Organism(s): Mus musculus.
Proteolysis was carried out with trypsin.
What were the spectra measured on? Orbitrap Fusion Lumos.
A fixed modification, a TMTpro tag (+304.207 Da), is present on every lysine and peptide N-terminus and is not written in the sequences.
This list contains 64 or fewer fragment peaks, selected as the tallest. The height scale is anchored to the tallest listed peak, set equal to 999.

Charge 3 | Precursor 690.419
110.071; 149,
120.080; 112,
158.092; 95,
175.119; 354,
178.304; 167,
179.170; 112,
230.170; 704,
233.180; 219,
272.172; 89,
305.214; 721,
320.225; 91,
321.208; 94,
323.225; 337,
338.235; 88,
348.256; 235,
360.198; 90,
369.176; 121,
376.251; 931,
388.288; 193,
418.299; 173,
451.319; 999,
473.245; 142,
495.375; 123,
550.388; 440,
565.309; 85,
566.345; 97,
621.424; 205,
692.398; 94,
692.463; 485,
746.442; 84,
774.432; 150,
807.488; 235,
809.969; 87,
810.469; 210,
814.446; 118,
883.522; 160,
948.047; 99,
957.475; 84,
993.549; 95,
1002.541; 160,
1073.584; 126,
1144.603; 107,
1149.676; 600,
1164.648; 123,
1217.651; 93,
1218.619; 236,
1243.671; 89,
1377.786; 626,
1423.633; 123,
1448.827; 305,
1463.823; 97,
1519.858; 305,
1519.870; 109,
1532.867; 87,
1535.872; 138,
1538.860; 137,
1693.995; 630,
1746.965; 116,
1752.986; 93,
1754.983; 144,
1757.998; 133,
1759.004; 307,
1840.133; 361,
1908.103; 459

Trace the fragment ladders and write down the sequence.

The precursor sits at m/z 690.419 with charge 3+, so the neutral mass is 2068.235 Da.

Take water plus a proton (19.018) as the start and read the y series from the C-terminus:
y1 451.319: +432.301 = K(+304.21)
y2 550.388: +99.069 = V
y3 621.424: +71.036 = A
y4 692.463: +71.039 = A
y5 807.488: +115.025 = D
y 1164.648: +357.160 = a gap, left open
y 1693.995: +529.347 = a gap that may be K(+304.21) + P (this step gives no order)
Remainder from the last y ion to MH+: 375.25 = A with the terminal +304.21

Stepping through the b ions from the N-terminus, beginning from a proton (1.007):
b1 376.251: +375.244 = A with the terminal +304.21
b 1149.676: +773.425 = a gap, left open
b 1377.786: +228.110 = a gap that may be D + L/I, or E + V, or M + P (this step gives no order)
b 1448.827: +71.041 = A
b 1519.858: +71.031 = A
From the end of the b ladder to the whole peptide (MH+, less water): 531.37 = a gap that may be K(+304.21) + V (this step gives no order)

b 1149.676 plus y 1164.648 differs from the neutral mass plus two protons by 244.07 = a gap that may be D + E, or M(+15.99) + P (this step gives no order)
b 1149.676 plus y 807.488 differs from the neutral mass plus two protons by 113.09 = L/I

These singly charged ions give only part of the sequence: A<529.347><244.07>LDAAVK. Any L could be I.

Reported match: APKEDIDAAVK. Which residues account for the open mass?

The gap of 529.347 is PK[TMTpro], calculated 529.355.
The gap of 244.07 is ED, calculated 244.070.
Peptide mass: 2068.235 Da (calculated).

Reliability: confident, 99%
Fragment ions: {"305.214": "intact tag", "348.256": "a1", "376.251": "b1", "451.319": "y1", "550.388": "y2", "621.424": "y3", "692.463": "y4", "774.432": "int(PKED)", "807.488": "y5", "809.969": "b10 2+", "1002.541": "int(PKEDID)", "1149.676": "b5", "1164.648": "y8", "1377.786": "b7", "1448.827": "b8", "1519.858": "b9", "1693.995": "y10"}